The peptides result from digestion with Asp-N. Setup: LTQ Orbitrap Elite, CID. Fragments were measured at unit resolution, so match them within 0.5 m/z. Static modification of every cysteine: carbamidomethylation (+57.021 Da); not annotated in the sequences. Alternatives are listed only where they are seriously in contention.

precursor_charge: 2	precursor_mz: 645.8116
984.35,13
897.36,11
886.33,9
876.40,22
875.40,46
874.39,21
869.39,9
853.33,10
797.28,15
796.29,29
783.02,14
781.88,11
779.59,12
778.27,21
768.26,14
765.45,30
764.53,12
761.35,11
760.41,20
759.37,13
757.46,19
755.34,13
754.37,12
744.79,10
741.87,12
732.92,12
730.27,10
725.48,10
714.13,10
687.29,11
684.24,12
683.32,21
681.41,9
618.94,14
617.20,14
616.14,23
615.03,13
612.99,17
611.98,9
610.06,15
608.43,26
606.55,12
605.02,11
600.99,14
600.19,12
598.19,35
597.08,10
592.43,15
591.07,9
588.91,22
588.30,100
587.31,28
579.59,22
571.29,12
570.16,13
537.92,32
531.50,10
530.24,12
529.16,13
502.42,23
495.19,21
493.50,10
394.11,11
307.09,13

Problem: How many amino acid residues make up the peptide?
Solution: Residue count: 10.

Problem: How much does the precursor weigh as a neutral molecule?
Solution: Computed: 1289.609 Da. Method: (m/z − 1.00728) × 2.

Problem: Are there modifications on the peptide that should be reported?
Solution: No, nothing to report.

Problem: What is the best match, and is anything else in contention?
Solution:
1. DRTYFITSCK | 0.99

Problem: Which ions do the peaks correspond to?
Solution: 588.30 y(9)^2 | 796.29 b(6) | 608.43 y(5) | 495.19 y(4) | 683.32 b(5) | 797.28 b(6) iso1 | 755.34 y(6) | 984.35 b(8) | 307.09 y(2) | 684.24 b(5) iso1 | 897.36 b(7) | 394.11 y(3)

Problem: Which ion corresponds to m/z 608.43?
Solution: m/z 608.43 corresponds to y(5), i.e. the last 5 residues (ITSCK), charge 1+.

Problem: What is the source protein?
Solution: Eukaryotic translation initiation factor 3 subunit I (sum1, P79083), residues 202 to 211.

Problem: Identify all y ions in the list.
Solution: y2, y3, y4, y5, y6 and y9.

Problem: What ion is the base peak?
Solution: m/z 588.30 is y(9)^2: the last 9 residues (RTYFITSCK), charge 2+.